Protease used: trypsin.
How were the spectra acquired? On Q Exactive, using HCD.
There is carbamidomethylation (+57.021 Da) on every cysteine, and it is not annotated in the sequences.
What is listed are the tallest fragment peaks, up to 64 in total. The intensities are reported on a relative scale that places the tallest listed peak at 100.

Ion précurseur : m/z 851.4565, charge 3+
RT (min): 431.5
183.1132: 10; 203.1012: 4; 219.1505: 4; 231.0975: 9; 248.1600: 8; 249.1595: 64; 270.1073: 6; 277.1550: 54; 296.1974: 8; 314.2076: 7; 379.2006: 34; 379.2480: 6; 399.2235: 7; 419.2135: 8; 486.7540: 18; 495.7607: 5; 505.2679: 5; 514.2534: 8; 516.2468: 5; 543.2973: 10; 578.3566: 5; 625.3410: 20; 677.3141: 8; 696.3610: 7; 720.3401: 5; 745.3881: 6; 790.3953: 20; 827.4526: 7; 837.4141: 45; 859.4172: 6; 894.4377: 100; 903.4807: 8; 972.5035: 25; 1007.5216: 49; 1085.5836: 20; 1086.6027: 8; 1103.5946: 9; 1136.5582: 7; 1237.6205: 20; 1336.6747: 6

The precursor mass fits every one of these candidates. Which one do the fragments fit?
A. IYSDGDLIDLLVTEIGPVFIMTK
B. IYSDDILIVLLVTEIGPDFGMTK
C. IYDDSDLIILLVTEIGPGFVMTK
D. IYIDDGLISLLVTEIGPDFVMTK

Answer: D
b and y ion matches: 3 for A, 3 for B, 4 for C and 16 for D.

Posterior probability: 0.99
Fragment matches: 894.44 [y8] | 249.16 [a2] | 277.16 [b2] | 1007.52 [y9] | 837.41 [y7] | 379.20 [y3] | 972.50 [b9-H2O] | 790.40 [b7] | 625.34 [y5] | 1085.58 [b10-H2O] | 1237.62 [y11] | 231.10 [internal-TE] | 1103.59 [b10] | 419.21 [y7²⁺] | 677.31 [b6] | 296.20 [internal-LIS-H2O] | 248.16 [y2] | 903.48 [b8] | 314.21 [internal-LIS] | 399.22 [internal-DGLI] | 1136.56 [y10] | 270.11 [internal-GPD] | 1336.67 [y12] | 505.27 [b4] | 203.10 [internal-TE-CO]